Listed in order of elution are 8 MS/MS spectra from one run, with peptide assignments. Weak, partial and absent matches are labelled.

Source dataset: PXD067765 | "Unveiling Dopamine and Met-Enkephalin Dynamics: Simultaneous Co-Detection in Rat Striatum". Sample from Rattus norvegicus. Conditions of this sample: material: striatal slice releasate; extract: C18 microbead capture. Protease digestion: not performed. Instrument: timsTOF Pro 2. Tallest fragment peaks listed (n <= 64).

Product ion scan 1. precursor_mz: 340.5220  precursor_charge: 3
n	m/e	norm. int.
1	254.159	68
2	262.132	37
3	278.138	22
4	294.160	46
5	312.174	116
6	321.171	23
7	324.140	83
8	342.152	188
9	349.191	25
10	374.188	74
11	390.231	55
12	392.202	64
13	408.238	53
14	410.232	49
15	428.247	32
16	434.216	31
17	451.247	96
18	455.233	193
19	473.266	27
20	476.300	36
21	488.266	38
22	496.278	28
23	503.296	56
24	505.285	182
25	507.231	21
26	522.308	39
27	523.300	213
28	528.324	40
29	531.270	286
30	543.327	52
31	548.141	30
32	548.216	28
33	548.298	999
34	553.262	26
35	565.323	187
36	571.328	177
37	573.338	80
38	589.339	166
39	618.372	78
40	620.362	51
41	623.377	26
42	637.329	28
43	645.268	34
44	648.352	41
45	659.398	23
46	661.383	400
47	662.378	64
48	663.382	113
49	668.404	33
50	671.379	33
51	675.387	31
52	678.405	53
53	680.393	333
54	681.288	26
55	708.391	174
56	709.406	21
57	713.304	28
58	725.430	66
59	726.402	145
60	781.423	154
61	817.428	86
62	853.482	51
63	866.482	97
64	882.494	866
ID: HGFLPRHR
Confidence: 0.65
Fragment annotation: int. PR at 254.159 | y2-18 at 294.160 | y2 at 312.174 | b3-18 at 324.140 | b3 at 342.152 | y3-17 at 451.247 | b4 at 455.233 | y4-17 at 548.298 | y4 at 565.323 | y5-17 at 661.383 | y5-17+i at 662.378 | y5 at 678.405 | a6 at 680.393 | b6 at 708.391 | b6+i at 709.406 | y7 at 882.494

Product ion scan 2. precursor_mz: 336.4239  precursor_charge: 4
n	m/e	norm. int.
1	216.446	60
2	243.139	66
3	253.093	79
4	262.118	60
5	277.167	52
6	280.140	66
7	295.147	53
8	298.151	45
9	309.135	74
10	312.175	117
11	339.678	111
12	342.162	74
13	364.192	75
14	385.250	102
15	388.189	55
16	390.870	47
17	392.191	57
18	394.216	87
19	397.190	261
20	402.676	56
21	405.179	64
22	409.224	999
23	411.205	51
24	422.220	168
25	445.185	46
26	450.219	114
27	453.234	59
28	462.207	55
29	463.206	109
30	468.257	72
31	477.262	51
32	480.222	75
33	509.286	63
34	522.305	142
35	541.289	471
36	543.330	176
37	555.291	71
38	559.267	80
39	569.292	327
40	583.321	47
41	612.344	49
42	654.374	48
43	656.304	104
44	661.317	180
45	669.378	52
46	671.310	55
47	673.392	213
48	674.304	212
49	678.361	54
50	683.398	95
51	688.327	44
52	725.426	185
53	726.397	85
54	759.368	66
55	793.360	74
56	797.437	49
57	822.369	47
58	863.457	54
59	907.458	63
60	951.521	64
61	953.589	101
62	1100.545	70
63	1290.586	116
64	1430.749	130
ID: DHARHGFLPRH
Confidence: 0.98
Species: Rattus norvegicus
Fragment annotation: b2 at 253.093 | y2-17 at 295.147 | b5^2 at 309.135 | y2 at 312.175 | y9^3 at 364.192 | y3-17 at 392.191 | b7-17^2 at 402.676 | y3 at 409.224 | b7^2 at 411.205 | int. ARHG at 422.220 | b4-18 at 462.207 | b4-17 at 463.206 | b4 at 480.222 | y4 at 522.305 | b6-18 at 656.304 | y5 at 669.378 | b6 at 674.304 | y6 at 726.397 | y7 at 863.457

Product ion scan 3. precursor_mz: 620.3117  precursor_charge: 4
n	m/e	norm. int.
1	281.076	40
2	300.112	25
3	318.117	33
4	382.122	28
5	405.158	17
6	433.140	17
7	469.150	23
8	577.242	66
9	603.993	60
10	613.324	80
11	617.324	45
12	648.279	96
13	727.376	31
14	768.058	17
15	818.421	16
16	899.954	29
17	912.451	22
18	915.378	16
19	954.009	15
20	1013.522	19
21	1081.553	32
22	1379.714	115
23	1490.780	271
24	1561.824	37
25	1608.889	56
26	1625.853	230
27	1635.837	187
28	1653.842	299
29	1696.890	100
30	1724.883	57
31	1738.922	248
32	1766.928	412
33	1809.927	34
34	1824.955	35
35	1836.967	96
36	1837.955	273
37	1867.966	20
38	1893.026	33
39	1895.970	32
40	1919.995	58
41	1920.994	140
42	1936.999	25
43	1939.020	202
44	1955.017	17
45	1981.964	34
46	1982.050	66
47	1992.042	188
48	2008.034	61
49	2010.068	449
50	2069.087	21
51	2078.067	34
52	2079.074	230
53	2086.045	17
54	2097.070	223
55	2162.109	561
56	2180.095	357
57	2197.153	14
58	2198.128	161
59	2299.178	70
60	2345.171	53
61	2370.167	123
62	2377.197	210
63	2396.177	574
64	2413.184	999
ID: (+42.01)-ASQKRPSQRHGSKYLATASTM(+15.99)D
Confidence: 0.90
Species: Rattus norvegicus
Fragment annotation: y2 at 281.076 | y3 at 382.122 | y4-64 at 405.158 | y4 at 469.150 | y6-64 at 577.242 | b5 at 613.324 | y7-64 at 648.279 | b14-18^2 at 818.421 | b9 at 1081.553 | b13 at 1490.780 | a14 at 1625.853 | b14-18 at 1635.837 | b14 at 1653.842 | a15 at 1738.922 | b15 at 1766.928 | b16 at 1837.955 | b17-18 at 1920.994 | b17 at 1939.020 | a18 at 1982.050 | b18-18 at 1992.042 | b18 at 2010.068 | a19 at 2069.087 | b19-18 at 2079.074 | y19-64 at 2086.045 | b19 at 2097.070 | b20-18 at 2180.095 | b20 at 2198.128 | b21 at 2345.171

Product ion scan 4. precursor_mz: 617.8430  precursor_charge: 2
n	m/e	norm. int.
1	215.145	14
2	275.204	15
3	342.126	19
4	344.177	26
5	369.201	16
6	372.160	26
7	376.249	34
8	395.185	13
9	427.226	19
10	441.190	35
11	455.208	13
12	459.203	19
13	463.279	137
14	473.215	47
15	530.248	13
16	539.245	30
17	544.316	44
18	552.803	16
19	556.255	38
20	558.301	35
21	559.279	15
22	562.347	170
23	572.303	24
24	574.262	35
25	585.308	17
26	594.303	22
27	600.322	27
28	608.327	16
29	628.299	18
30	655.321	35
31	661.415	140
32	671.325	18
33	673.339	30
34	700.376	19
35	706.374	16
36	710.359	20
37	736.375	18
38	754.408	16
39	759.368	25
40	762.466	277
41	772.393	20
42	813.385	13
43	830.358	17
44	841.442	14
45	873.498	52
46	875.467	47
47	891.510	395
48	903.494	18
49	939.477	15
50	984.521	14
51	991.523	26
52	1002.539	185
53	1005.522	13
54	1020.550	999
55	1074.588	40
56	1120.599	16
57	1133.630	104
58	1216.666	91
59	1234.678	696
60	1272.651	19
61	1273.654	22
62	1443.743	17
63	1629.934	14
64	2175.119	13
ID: TLEETVVSTKK
Confidence: 0.99
Species: Rattus norvegicus
Fragment annotation: y2 at 275.204 | b3 at 344.177 | y3 at 376.249 | b4-18 at 455.208 | int. EETV at 459.203 | y4 at 463.279 | b4 at 473.215 | b5-18 at 556.255 | y10-18^2 at 558.301 | y5 at 562.347 | b5 at 574.262 | b6-18 at 655.321 | y6 at 661.415 | b6 at 673.339 | b7-18 at 754.408 | y7 at 762.466 | b7 at 772.393 | b8-18 at 841.442 | y8-18 at 873.498 | y8 at 891.510 | y9-18 at 1002.539 | y9 at 1020.550 | y10 at 1133.630 | p at 1234.678

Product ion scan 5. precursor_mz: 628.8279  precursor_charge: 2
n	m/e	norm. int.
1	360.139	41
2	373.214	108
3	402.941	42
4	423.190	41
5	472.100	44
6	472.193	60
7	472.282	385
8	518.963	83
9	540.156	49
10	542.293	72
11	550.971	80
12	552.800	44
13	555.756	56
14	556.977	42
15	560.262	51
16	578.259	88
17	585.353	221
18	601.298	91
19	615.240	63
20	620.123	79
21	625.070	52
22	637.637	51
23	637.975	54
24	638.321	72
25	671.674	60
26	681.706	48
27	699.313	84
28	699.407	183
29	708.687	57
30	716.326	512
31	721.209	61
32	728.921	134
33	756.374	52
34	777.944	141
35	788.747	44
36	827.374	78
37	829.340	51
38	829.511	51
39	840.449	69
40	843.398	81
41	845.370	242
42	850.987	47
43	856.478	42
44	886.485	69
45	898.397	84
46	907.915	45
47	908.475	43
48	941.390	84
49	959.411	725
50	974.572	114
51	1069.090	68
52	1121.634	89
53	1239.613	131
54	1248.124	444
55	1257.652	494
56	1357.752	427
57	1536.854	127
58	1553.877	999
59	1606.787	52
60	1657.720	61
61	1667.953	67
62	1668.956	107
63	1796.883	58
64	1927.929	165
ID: no confident match

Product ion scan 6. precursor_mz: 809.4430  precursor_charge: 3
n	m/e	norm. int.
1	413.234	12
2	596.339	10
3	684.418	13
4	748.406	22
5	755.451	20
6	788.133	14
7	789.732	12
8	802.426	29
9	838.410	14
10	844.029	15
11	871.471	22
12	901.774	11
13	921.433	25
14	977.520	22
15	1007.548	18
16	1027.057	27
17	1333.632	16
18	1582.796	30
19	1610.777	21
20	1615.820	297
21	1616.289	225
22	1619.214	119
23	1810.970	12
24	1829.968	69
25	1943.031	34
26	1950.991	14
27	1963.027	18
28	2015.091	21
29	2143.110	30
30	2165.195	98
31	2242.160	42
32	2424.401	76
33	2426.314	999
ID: AIVEALSGKDM(+15.99)ANQVKAPLVLKD
Confidence: 0.90
Species: Rattus norvegicus
Fragment annotation: b4 at 413.234 | y6 at 684.418 | y7 at 755.451 | y19^2 at 1007.548 | y17 at 1829.968 | y18 at 1943.031 | y20 at 2143.110 | b21 at 2165.195 | y21 at 2242.160 | p at 2426.314

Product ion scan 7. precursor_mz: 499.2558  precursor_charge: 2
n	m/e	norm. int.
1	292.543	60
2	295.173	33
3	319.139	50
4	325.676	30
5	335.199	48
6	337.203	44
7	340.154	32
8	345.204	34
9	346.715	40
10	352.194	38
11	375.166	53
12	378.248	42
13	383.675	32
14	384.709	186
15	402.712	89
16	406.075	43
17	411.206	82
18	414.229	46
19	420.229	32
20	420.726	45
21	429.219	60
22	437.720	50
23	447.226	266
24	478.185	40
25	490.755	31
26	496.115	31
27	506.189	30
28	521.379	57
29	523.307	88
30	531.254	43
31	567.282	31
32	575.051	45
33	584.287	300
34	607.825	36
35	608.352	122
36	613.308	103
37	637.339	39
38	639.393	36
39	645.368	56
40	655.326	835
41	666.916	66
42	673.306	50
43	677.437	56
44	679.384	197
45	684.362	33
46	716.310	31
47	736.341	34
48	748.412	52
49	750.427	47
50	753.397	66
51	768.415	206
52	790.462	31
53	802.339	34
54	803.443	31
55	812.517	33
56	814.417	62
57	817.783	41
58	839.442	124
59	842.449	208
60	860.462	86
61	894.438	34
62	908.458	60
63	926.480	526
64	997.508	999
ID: ASALAHKYH
Confidence: 0.99
Fragment annotation: y2 at 319.139 | y6^2 at 384.709 | b5 at 414.229 | y7^2 at 420.229 | y3-18 at 429.219 | y3 at 447.226 | p-17^2 at 490.755 | y4 at 584.287 | y5 at 655.326 | b7 at 679.384 | y6 at 768.415 | y7 at 839.442 | b8 at 842.449 | y8-18 at 908.458 | y8 at 926.480 | p at 997.508

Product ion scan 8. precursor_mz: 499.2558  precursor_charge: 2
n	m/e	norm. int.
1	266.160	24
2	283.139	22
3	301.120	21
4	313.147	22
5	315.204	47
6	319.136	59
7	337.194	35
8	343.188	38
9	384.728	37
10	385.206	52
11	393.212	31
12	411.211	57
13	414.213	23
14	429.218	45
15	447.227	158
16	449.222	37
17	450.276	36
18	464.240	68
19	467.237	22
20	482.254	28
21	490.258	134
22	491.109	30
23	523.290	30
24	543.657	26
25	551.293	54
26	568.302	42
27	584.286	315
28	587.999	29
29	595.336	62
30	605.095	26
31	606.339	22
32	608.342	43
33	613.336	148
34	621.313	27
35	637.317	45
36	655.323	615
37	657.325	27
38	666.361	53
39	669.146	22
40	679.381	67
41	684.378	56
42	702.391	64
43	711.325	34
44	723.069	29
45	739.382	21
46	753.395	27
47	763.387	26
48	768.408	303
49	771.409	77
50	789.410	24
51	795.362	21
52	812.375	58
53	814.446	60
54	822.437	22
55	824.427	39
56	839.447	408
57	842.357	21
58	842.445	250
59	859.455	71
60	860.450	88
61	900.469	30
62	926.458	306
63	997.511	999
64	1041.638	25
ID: ASALAHKYH
Confidence: 0.99
Fragment annotation: int. HK at 266.160 | a4 at 315.204 | y2 at 319.136 | int. AHK at 337.194 | b4 at 343.188 | y3-18 at 429.218 | y3 at 447.227 | int. LAHK at 450.276 | p-18^2 at 490.258 | a6 at 523.290 | b6 at 551.293 | y4 at 584.286 | y5 at 655.323 | b7 at 679.381 | y6 at 768.408 | a8 at 814.446 | y7-17 at 822.437 | b8-18 at 824.427 | y7 at 839.447 | b8 at 842.445 | y8 at 926.458 | p at 997.511